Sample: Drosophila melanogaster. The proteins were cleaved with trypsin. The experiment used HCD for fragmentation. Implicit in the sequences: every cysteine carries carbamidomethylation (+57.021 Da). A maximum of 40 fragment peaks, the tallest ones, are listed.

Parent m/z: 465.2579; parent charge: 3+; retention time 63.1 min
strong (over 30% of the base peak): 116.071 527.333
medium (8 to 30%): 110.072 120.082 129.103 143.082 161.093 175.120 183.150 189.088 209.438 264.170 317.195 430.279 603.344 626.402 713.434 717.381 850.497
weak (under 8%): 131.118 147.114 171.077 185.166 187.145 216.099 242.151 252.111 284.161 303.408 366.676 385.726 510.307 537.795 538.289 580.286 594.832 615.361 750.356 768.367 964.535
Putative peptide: STLQNHSVPIAAR [99%]
Modified residues: none
Monoisotopic mass: 1392.7474 Da
Precursor error: +3.2 ppm
Matched intensity: 74%
Cleavages seen: 9 of 12
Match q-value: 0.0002
Source protein: Farnesyl pyrophosphate synthase (Fpps, Q7KN61)
Species: Drosophila melanogaster
Neutral mass: 1392.752 Da
Termini: one end was not made by the enzyme
Order taken from the database: S1-T2, L3-Q4
Fragment annotation: immonium H 110.07 | int AA 143.08 | a2 161.09 | b2-H2O 171.08 | y1 175.12 | b2 189.09 | int LQ 242.15 | int NH 252.11 | y5 2+ 264.17 | b3-H2O 284.16 | y3 317.20 | y4 430.28 | y5-NH3 510.31 | y5 527.33 | y10-H2O 2+ 537.80 | y10-NH3 2+ 538.29 | y11-NH3 2+ 594.83 | y11 2+ 603.34 | y6 626.40 | y7 713.43 | b7-H2O 750.36 | b7 768.37 | y8 850.50 | y9 964.54